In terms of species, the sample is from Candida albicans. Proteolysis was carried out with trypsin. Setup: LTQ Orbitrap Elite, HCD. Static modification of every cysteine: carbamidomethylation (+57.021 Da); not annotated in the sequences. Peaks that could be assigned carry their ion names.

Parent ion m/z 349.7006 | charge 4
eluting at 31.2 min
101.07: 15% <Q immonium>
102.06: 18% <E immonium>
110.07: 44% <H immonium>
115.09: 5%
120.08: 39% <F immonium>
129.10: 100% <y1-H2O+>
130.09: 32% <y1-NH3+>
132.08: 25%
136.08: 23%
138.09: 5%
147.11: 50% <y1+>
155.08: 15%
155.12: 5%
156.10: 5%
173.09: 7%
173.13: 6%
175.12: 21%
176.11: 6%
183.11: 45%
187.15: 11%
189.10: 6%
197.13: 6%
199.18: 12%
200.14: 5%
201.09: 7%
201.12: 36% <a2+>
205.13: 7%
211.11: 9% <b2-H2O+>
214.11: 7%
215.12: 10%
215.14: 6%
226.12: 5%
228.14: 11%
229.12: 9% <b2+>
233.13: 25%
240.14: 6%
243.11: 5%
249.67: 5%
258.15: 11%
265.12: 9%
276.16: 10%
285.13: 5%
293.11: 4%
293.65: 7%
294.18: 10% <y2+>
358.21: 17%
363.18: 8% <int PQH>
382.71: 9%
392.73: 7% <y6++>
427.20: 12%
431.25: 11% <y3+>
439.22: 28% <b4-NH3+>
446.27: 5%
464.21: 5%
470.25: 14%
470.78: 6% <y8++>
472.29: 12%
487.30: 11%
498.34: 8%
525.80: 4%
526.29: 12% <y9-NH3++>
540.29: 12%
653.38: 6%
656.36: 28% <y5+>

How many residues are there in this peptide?
Length: 12 residues.

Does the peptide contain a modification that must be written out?
None.

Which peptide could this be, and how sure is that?
VEVQGVKPQHFK, 99%

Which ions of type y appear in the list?
y1, y2, y3, y5, y6 and y8.

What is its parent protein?
2-dehydropantoate 2-reductase (CAALFM_C505140WA, A0A1D8PP61), residues 72 to 83.

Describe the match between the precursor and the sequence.
Against the calculated m/z of 349.6990, the error is +4.5 ppm.